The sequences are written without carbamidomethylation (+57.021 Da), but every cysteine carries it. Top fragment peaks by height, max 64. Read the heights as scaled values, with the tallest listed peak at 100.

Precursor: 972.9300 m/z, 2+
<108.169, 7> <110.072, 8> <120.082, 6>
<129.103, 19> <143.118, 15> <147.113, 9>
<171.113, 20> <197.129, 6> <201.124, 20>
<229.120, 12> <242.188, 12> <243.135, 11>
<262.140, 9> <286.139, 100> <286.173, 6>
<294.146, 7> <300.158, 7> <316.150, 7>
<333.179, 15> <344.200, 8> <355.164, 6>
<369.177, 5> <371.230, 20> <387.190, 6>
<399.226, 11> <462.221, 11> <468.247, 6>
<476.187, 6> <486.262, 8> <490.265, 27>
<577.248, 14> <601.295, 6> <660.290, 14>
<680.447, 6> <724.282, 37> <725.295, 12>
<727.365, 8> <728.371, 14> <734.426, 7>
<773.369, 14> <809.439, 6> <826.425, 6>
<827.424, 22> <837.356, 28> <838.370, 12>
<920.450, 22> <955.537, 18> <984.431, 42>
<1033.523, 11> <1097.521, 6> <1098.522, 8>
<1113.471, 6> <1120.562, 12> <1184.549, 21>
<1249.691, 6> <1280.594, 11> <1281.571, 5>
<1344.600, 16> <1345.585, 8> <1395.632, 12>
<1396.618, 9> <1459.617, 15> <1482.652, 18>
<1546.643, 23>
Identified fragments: 147.113 [y1] | 262.140 [y2] | 333.179 [y3] | 462.221 [y4] | 577.248 [y5] | 724.282 [y6] | 837.356 [y7] | 984.431 [y8] | 1097.521 [y9] | 1184.549 [y10] | 1344.600 [y11] | 1459.617 [y12] | 1546.643 [y13] | 171.113 [b2] | 286.139 [b3] | 399.226 [b4] | 486.262 [b5] | 601.295 [b6] | 129.103 [y1-H2O] | 316.150 [y3-NH3] | 773.369 [y7-CH4SO] | 1033.523 [y9-CH4SO] | 1120.562 [y10-CH4SO] | 1280.594 [y11-CH4SO] | 1482.652 [y13-CH4SO] | 468.247 [b5-H2O] | 143.118 [a2] | 371.230 [a4] | 201.124 [int(LS)] | 229.120 [int(DL)] | 300.158 [int(ADL)] | 387.190 [int(ADLS)] | 120.082 [imm(F)] | 1098.522 [y9 isotope]
Proposed peptide: VADLSDCSLFIM[Oxidation]DEADK
P(correct): 99%
Explained intensity: 66%

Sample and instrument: Protease used: trypsin. The experiment used HCD for fragmentation.